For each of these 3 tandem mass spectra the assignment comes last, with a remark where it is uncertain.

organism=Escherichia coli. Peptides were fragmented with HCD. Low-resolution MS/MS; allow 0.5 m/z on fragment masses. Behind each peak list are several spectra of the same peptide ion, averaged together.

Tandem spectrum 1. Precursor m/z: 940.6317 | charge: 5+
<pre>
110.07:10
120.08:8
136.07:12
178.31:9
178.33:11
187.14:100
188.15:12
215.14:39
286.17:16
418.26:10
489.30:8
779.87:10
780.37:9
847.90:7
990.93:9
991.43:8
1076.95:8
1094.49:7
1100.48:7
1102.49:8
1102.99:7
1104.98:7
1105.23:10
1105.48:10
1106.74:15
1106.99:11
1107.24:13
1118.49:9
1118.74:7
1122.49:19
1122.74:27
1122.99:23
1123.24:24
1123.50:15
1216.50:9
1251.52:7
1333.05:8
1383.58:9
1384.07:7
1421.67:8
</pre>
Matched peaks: y4+ (418.26), y5+ (489.30), y29+++ (1094.49), b33+++ (1251.52), imm H (110.07), imm F (120.08), imm Y (136.07)
Best candidate: LAAQFNRPGHDIVDHYTYAFMGDGC[Carbamidomethyl]MMEGISHEVC[Carbamidomethyl]SLAGTLK, 0.60; alternatively another sequence or form, 0.40

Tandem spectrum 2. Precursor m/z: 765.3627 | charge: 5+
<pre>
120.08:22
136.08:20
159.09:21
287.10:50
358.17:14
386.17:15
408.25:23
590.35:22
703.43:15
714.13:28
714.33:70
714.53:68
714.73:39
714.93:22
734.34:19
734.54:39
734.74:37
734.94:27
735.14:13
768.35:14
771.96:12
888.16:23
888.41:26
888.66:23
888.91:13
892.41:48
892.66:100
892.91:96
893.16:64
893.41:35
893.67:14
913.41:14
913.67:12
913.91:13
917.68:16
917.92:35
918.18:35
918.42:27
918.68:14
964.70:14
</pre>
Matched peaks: y3++ (159.09), y6+ (590.35), y7+ (703.43), y9+ (964.70), y17++ (892.66), imm F (120.08), imm Y (136.08)
Best candidate: KGNTSLYDHNNNTSDYSKN[Deamidated]GAGIENYNFITTAGLK, 0.25; alternatively KGN[Deamidated]TSLYDHNNNTSDYSKNGAGIENYNFITTAGLK, 0.10; alternatively KGNTSLYDHNNN[Deamidated]TSDYSKNGAGIENYNFITTAGLK, 0.10; alternatively KGNTSLYDHN[Deamidated]NNTSDYSKNGAGIENYNFITTAGLK, 0.10; alternatively another sequence or form, 0.45
The doubt is over which residue is modified.

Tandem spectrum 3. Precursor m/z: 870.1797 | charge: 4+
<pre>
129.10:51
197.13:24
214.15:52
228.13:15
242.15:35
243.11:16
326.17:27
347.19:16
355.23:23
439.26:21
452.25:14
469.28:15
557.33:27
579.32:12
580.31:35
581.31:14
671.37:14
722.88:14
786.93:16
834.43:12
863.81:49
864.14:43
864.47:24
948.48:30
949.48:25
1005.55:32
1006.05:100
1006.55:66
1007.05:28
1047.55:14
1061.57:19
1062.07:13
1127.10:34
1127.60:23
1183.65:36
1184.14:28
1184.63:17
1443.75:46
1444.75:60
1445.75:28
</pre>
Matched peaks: b5+ (557.33), b15++ (863.81), b18++ (1006.05), b18+++ (671.37), b21++ (1127.60), b19-H2O++ (1061.57)
Best candidate: KTN[Deamidated]LVGLLDGYFHHEADVEGGQHLNVNVMNR, 0.25; alternatively KTNLVGLLDGYFHHEADVEGGQHLNVN[Deamidated]VMNR, 0.10; alternatively KTNLVGLLDGYFHHEADVEGGQHLNVNVMN[Deamidated]R, 0.10; alternatively KTNLVGLLDGYFHHEADVEGGQHLN[Deamidated]VNVMNR, 0.10; alternatively another sequence or form, 0.45
The doubt is over which residue is modified.